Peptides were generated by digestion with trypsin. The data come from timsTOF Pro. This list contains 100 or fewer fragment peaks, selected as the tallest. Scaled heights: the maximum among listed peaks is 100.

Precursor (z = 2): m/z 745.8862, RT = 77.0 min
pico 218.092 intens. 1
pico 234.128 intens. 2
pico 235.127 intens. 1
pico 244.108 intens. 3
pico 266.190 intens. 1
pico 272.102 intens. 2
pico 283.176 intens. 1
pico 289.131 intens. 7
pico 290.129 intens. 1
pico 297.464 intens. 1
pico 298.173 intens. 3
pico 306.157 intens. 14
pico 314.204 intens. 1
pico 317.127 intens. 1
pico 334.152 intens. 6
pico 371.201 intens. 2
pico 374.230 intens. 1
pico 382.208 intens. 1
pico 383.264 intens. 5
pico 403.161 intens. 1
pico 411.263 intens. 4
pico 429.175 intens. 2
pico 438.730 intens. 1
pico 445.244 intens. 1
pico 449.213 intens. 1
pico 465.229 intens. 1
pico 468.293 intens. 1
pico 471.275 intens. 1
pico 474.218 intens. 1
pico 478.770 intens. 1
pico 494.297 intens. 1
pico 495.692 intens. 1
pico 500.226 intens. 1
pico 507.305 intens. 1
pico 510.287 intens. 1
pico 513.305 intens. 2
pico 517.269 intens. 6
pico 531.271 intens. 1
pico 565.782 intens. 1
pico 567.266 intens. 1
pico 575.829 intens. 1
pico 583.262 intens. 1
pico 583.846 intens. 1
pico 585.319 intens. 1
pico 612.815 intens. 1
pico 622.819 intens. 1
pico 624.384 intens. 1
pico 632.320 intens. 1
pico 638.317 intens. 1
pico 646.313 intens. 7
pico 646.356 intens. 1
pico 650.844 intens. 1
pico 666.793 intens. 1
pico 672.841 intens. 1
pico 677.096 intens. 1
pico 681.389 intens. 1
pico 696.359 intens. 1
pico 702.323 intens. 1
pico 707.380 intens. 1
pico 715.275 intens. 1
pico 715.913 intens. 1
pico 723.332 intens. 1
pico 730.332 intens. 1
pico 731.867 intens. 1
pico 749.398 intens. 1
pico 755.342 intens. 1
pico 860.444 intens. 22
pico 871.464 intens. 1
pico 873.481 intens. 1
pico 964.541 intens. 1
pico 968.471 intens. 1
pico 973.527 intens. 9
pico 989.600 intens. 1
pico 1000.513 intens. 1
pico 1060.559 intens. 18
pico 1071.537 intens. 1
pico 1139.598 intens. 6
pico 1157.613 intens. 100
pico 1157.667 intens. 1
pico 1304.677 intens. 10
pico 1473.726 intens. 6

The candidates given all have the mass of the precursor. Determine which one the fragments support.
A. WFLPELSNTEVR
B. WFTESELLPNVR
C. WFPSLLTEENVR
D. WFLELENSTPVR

C. b and y ions matched in the spectrum: 3 for A, 3 for B, 8 for C and 3 for D.

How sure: 99%
Matched peaks:
- y10, 1157.613
- y7, 860.444
- y9, 1060.559
- a2, 306.157
- y11, 1304.677
- y8, 973.527
- y5, 646.313
- y4, 517.269
- y10-H2O, 1139.598
- b2, 334.152
- PSL internal, 298.173
- y3-NH3, 371.201
- FPSL internal, 445.244
- SLL internal, 314.204
- b4-H2O, 500.226
- y6-NH3, 730.332